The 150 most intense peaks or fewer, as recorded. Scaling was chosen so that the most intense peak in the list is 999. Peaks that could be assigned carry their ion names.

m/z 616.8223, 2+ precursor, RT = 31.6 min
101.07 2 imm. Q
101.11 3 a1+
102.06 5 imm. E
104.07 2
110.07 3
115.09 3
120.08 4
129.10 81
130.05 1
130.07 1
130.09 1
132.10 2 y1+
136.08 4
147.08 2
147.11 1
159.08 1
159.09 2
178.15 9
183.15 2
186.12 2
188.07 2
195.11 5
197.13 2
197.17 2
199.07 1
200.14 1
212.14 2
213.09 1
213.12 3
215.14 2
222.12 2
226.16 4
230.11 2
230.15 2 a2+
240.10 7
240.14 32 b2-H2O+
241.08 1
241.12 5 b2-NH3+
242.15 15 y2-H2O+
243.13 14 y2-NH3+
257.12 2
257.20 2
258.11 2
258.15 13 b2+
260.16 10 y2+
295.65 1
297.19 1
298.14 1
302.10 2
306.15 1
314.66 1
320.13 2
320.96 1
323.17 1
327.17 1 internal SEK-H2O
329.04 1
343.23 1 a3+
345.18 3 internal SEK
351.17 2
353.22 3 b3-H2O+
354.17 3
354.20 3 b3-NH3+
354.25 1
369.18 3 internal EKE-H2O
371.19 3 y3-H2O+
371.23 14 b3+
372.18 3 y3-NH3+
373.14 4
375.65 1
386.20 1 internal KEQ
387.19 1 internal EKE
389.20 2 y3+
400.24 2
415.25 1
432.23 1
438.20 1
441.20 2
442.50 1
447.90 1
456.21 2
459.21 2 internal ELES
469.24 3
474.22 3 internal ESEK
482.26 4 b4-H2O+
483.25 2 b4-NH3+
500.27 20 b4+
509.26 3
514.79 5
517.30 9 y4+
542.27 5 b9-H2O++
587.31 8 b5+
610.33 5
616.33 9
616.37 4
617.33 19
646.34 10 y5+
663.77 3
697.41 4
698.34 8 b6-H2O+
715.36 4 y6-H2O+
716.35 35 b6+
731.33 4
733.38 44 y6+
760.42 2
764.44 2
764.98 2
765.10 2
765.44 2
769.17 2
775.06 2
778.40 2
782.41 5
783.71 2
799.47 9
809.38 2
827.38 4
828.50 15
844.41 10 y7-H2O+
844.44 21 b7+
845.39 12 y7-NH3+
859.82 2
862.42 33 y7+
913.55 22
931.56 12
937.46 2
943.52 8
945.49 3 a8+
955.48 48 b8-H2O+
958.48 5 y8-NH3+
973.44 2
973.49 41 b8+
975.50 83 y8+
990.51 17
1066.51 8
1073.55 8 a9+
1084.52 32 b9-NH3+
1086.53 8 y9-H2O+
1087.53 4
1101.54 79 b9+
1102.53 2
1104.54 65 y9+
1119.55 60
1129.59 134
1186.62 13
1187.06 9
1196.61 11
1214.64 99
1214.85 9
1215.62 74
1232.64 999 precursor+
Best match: KELESEKEQL (very high)
Modified residues: none
Chemical formula: C52H89N13O21
Mass error: +0.4 ppm
Share of listed intensity explained: 69%
From protein: Girdin (CCDC88A, Q3V6T2)
Location: 728-737
Organism: Homo sapiens
Measured neutral mass: 1231.630 Da
Stretches of unproven order: none

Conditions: This sample is of Homo sapiens origin. HLA-I immunoprecipitation with W6/32 antibody, peptides eluted in 10% acetic acid, fractionated by RP-HPLC (odd/even pools), analysed on Ultimate 3000 RSLCnano with Fusion Lumos, C18 column, DDA, label-free. Protease: none.